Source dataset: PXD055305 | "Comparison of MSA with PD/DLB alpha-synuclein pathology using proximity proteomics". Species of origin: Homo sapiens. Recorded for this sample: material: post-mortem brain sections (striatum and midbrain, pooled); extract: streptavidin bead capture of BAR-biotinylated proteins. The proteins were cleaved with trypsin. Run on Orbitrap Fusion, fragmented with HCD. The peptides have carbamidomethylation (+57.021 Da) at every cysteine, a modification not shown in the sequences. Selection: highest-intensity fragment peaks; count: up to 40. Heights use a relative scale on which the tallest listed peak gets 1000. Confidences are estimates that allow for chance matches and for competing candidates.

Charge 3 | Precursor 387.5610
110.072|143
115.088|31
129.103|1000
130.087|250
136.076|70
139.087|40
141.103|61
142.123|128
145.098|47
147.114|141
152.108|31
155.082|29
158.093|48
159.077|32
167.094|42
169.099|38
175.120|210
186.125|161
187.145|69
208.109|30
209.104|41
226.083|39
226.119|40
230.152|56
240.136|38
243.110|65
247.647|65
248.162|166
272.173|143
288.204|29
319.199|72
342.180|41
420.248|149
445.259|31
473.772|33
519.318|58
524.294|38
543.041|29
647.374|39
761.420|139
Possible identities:
- ITGKNQVTATK | firm, 99%
Molecular formula: C49H89N15O17
Calculated monoisotopic mass: 1159.6561 Da
Error: +4.4 ppm
Explained intensity: 58%
Cleavages seen: 10 of 10
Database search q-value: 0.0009
Protein match: Dihydrolipoyl dehydrogenase, mitochondrial (DLD, P09622)
Protein's organism: Homo sapiens
Precursor neutral mass: 1159.661 Da
Order not shown by the fragments: none
Fragment assignments:
110.072|143 n/a
115.088|31 n/a
129.103|1000 y1-18
130.087|250 y1-17
136.076|70 n/a
139.087|40 n/a
141.103|61 n/a
142.123|128 n/a
145.098|47 n/a
147.114|141 y1
152.108|31 n/a
155.082|29 n/a
158.093|48 n/a
159.077|32 n/a
167.094|42 n/a
169.099|38 n/a
175.120|210 n/a
186.125|161 n/a
187.145|69 a2
208.109|30 n/a
209.104|41 n/a
226.083|39 n/a
226.119|40 n/a
230.152|56 y2-18
240.136|38 n/a
243.110|65 n/a
247.647|65 n/a
248.162|166 y2
272.173|143 n/a
288.204|29 n/a
319.199|72 y3
342.180|41 internal NQV
420.248|149 y4
445.259|31 y8(2+)
473.772|33 y9(2+)
519.318|58 y5
524.294|38 y10(2+)
543.041|29 n/a
647.374|39 y6
761.420|139 y7